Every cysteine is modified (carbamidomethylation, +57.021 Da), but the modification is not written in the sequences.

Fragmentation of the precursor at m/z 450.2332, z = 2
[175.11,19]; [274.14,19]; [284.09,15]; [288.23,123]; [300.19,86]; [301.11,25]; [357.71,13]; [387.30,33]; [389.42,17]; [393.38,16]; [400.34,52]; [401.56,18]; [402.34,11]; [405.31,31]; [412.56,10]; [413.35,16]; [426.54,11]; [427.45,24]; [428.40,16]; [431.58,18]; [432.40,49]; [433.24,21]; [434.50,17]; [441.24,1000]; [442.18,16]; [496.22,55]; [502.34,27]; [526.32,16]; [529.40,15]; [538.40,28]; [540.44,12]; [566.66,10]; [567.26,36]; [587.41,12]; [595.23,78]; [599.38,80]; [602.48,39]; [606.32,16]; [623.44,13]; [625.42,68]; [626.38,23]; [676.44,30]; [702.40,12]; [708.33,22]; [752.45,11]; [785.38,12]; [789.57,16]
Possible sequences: {"QGDPDVLR": "99%"}
PTMs: none
Molecular formula: C37H62N12O14
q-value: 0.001
Protein: Bacterioferritin BfrA (bfr, P9WPQ9)
Protein positions: 2-9
Protein's organism: Mycobacterium tuberculosis
Residues the ladder does not order: Q1-D3, L7-R8
Explained peaks:
288.23: y2
300.19: y5^2+
301.11: b3
387.30: y3
441.24: precursor-18^2+
496.22: b5-17
502.34: y4
595.23: b6-17
599.38: y5
708.33: b7-17

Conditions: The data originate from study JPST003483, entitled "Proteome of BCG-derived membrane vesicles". The material is from Mycobacterium tuberculosis variant bovis BCG. Sample conditions: strain: BCG; material: membrane vesicles; extract: SDS-PAGE in-gel tryptic digest. Protein digestion was performed with trypsin. The instrument in this experiment was LTQ Orbitrap Velos Pro. Fragment m/z values are accurate only to about 0.5.